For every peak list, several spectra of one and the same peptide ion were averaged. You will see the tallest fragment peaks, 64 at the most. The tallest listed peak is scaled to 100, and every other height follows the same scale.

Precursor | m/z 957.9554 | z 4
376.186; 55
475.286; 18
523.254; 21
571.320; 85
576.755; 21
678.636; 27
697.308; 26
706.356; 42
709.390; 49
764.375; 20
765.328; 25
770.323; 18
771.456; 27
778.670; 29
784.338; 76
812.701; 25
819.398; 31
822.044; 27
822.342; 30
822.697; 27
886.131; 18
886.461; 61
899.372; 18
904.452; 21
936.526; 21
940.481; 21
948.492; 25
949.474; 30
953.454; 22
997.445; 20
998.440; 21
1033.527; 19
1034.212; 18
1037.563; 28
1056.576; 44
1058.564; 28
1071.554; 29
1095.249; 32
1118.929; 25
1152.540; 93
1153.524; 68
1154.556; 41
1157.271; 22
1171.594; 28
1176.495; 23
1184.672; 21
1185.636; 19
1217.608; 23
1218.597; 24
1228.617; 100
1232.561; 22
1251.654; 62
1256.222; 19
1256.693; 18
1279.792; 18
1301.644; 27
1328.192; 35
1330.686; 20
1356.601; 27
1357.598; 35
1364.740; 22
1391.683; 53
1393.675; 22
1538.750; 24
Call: VYRNDYDQTHTPMFHQ[Deamidated]MEGLIVDTNISFTNLK 0.80; VYRN[Deamidated]DYDQTHTPMFHQMEGLIVDTNISFTNLK 0.05
Localization is not certain.
Matched peaks under the best match: 475.286 y4, 709.390 y6, 936.526 y8, 1037.563 y9, 1251.654 y11, 1364.740 y12, 1218.597 y21^2+, 697.308 b11^2+, 1176.495 b19^2+, 1152.540 b29^3+

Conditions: organism=Escherichia coli. Fragmentation method: HCD.